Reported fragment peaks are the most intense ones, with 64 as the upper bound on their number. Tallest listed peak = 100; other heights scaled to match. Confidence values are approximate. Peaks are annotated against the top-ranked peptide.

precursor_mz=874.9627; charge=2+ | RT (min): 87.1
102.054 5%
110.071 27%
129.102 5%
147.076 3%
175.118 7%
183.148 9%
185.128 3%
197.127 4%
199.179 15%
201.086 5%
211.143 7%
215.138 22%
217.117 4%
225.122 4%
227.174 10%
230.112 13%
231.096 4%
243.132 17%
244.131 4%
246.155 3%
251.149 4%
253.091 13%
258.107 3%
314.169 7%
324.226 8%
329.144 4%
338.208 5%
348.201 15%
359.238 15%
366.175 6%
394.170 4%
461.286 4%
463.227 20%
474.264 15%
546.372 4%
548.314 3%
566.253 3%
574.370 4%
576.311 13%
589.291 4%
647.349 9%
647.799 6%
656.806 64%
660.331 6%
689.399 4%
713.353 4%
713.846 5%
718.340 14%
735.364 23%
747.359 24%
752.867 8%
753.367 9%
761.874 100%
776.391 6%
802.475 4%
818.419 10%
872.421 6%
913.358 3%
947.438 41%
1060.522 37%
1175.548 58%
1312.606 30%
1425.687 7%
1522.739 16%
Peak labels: y(14)²⁺ (761.874), y(12)²⁺ (656.806), y(11) (1175.548), y(9) (947.438), y(10) (1060.522), y(12) (1312.606), immonium H (110.071), y(7) (747.359), internal PLHD (463.227), y(14) (1522.739), y(3) (359.238), internal PLH (348.201), a(2) (199.179), y(4) (474.264), internal PLHDL (576.311), internal HD (253.091), y(15)²⁺ (818.419), b(2) (227.174), y(14)-NH3²⁺ (753.367), internal LP-CO (183.148), internal PLHDLA (647.349), b(3) (324.226), y(14)-H2O²⁺ (752.867), y(1) (175.118), internal LP (211.143), y(13) (1425.687), internal LAE (314.169), internal LHD (366.175), y(6) (660.331), y(12)-H2O²⁺ (647.799), internal AE (201.086), immonium E (102.054), y(13)²⁺ (713.353), a(5) (546.372), b(6) (689.399), y(5) (589.291), internal LH (251.149), internal LPLH (461.286), b(5) (574.370), b(7) (802.475), internal LA (185.128), y(2) (246.155)
Candidate sequences:
1) LLPLHDLAESADDIAR (confidence 99%)
PTMs: none; Calculated mass: 1747.9105 Da; Matched intensity: 81%; Bond coverage: 14 of 15; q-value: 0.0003; Source protein: DUF1657 domain-containing protein (GXM18_18395, A0ABX6JAW9); Protein positions: 21-36; Taxon: Blautia producta; Measured neutral mass: 1747.911 Da; Order taken from the database: A8-E9

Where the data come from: The analysed material came from Blautia producta ATCC 27340 = DSM 2950. These conditions combined YCFA or BHI medium, different pH values and supplements (yeast extract, short-chain fatty acids or LPS). Full proteomes and low-molecular-weight fractions (after acidic or basic depletion of large proteins) were analysed by bottom-up proteomics, and two conditions were also analysed by top-down proteomics. Experimental condition: strain: DSM 2950; genome: CP039126; material: cells; time: exponential phase; medium: YCFA; extract: low-molecular-weight fraction, basic depletion (ACN/TEAB). Peptides were produced with trypsin as the protease. Fragmentation | HCD.